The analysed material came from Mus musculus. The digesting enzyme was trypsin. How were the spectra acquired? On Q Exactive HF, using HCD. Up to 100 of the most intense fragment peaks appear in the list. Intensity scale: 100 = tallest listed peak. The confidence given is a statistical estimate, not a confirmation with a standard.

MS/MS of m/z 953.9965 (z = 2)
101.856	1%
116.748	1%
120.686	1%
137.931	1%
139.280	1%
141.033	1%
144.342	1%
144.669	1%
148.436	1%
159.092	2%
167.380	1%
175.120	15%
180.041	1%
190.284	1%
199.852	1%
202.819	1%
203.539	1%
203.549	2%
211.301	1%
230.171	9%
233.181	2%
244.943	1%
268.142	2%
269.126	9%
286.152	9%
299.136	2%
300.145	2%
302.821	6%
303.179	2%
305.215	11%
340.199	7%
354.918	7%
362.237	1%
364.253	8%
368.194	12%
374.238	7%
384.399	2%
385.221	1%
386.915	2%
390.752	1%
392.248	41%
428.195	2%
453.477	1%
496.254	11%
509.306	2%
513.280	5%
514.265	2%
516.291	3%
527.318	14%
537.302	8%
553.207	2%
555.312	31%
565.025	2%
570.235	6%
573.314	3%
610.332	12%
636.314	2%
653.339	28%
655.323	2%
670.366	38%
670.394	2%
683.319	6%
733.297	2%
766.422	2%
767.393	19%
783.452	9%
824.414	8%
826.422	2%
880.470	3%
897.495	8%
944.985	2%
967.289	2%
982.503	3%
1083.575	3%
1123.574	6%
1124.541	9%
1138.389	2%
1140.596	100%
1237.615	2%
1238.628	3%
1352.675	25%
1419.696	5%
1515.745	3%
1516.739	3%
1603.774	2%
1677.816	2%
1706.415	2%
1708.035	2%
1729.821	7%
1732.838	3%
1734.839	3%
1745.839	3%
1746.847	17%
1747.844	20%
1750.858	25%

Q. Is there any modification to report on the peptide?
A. Yes, the peptide is modified: a TMTpro tag on the N-terminus.

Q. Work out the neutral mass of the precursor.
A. It is 1905.978 Da, since (m/z − 1.00728) × 2 gives that value.

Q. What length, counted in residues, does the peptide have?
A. Number of residues: 15.

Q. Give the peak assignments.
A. 175.120 y1, 303.179 y2, 516.291 y5, 573.314 y6, 670.366 y7, 783.452 y8, 897.495 y9, 1083.575 y10, 1140.596 y11, 1352.675 y13, 1515.745 y14, 392.248 b1, 555.312 b2, 767.393 b4, 824.414 b5, 1124.541 b7, 1237.615 b8, 286.152 y2-NH3, 385.221 y3-NH3, 653.339 y7-NH3, 766.422 y8-NH3, 880.470 y9-NH3, 1123.574 y11-NH3, 537.302 b2-H2O, 364.253 a1, 527.318 a2, 944.985 p-H2O++, 269.126 PGGG internal, 368.194 PGGGV internal, 496.254 PGGGVQ internal, 570.235 PDGWN internal, 683.319 PDGWNL internal, 159.092 immonium W, 305.215 tag ion, 1238.628 b8 isotope, 1516.739 y14 isotope

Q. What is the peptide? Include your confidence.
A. (+304.21)-SYPDGWNLPGGGVQR
Certainty: 99%